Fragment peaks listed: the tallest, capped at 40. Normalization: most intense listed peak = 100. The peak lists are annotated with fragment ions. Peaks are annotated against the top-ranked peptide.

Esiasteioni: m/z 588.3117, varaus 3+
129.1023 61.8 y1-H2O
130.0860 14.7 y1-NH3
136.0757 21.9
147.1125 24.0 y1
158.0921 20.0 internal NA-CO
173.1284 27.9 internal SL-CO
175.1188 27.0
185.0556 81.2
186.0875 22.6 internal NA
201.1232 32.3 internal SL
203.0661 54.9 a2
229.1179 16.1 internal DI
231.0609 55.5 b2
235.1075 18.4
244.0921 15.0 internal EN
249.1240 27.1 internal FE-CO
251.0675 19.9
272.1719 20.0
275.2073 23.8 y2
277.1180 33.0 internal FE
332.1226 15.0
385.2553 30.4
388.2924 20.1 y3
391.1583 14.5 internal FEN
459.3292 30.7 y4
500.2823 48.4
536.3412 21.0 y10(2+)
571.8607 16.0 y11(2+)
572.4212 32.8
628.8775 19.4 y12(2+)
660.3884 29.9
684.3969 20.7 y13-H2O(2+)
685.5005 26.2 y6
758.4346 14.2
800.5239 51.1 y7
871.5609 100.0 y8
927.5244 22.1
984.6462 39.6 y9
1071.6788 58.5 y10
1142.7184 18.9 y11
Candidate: DDFENASLADILALKK (prob. 0.99)
PTMs: none | Matched intensity: 69% | Cleavages seen: 12 of 15 | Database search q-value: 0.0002 | From protein: Alpha-actinin (PMEA_00022629, A0AAU9XEW0) | Location: 417-432

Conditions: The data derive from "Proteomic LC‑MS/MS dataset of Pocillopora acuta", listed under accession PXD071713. Sample: Pocillopora acuta. The sample: material: whole larvae (pool of 10); time: stage 4 settler. Protein cleavage by trypsin. Fragmentation: HCD; instrument: Q Exactive HF.